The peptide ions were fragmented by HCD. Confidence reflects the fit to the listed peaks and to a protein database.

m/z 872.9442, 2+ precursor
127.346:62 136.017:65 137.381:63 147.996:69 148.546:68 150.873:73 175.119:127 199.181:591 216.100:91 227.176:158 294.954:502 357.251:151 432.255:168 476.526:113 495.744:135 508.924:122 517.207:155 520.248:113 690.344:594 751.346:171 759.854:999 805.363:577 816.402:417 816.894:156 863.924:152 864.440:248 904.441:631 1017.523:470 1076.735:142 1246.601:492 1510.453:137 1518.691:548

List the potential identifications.
- LIGSQNDLVDEEKER (near certain)

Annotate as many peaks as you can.
175.119: y1+; 199.181: a2+; 216.100: internal SQ; 227.176: b2+; 432.255: y3+; 690.344: y5+; 751.346: y13-NH3++; 759.854: y13++; 805.363: y6+; 816.402: y14++; 863.924: p-H2O++; 864.440: p-NH3++; 904.441: y7+; 1017.523: y8+; 1246.601: y10+; 1518.691: y13+

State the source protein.
Protein THEMIS (THEMIS, Q8N1K5), residues 608 to 622.

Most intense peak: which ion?
The m/z 759.854 peak is y13++, meaning the last 13 residues (GSQNDLVDEEKER), charge 2+.